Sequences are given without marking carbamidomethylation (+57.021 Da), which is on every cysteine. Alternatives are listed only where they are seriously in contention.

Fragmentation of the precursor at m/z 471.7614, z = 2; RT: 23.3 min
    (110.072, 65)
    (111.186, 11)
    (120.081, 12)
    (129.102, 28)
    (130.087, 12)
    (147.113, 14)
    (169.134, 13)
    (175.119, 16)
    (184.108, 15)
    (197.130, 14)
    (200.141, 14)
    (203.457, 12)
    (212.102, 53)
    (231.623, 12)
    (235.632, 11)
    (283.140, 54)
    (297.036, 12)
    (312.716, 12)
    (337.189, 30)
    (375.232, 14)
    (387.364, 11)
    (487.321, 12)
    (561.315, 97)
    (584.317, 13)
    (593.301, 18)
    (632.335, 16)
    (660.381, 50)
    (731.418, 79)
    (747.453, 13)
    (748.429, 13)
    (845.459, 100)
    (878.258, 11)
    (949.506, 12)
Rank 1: PNAVWTVR, 99%
Modified residues: none
Monoisotopic mass: 941.5083 Da
Precursor mass error: -0.1 ppm
Organism: Homo sapiens
Measured neutral mass: 941.508 Da
Specificity: one end was not made by the enzyme
Order not shown by the fragments: T6-V7
Peaks accounted for:
175.119: y1
375.232: y3
561.315: y4
660.381: y5
731.418: y6
845.459: y7
212.102: b2
283.140: b3
184.108: a2

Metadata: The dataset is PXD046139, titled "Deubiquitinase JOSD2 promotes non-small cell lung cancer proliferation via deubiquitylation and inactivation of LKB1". This sample is of Homo sapiens origin. Conditions of this sample: material: cell lysate affinity pull-down. enzyme=trypsin. Acquired on Q Exactive Plus with HCD.